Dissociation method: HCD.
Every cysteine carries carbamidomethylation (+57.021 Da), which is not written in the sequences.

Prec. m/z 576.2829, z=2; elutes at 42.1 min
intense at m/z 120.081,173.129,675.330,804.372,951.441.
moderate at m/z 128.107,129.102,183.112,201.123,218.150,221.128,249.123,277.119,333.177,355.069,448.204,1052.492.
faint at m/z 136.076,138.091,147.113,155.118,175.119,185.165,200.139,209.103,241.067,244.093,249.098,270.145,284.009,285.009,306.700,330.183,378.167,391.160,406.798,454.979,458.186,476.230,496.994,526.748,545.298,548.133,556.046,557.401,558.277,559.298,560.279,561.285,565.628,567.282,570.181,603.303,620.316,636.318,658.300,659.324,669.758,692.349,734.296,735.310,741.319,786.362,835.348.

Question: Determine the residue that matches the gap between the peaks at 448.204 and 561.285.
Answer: Subtraction gives 113.081, which matches the residue mass of leucine or isoleucine (L/I) (113.084).

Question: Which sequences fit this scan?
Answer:
1. VTFENIDDAK | confident

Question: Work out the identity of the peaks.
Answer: 120.081 [F immonium]; 129.102 [y_1-18]; 147.113 [y_1]; 173.129 [a_2]; 183.112 [b_2-18]; 200.139 [y_2-18]; 201.123 [b_2]; 218.150 [y_2]; 221.128 [int(TF-28)]; 244.093 [int(EN)]; 249.123 [int(TF)]; 277.119 [int(FE)]; 330.183 [b_3-18]; 333.177 [y_3]; 378.167 [int(TFE)]; 391.160 [int(FEN)]; 448.204 [y_4]; 458.186 [int(NIDD)]; 476.230 [y_8(2+)]; 526.748 [y_9(2+)]; 561.285 [y_5]; 567.282 [precursor-18(2+)]; 658.300 [y_6-17]; 675.330 [y_6]; 786.362 [y_7-18]; 804.372 [y_7]; 951.441 [y_8]; 1052.492 [y_9]

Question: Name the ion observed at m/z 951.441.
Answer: Peak at m/z 951.441, assigned y_8: the last 8 residues (FENIDDAK), charge 1+.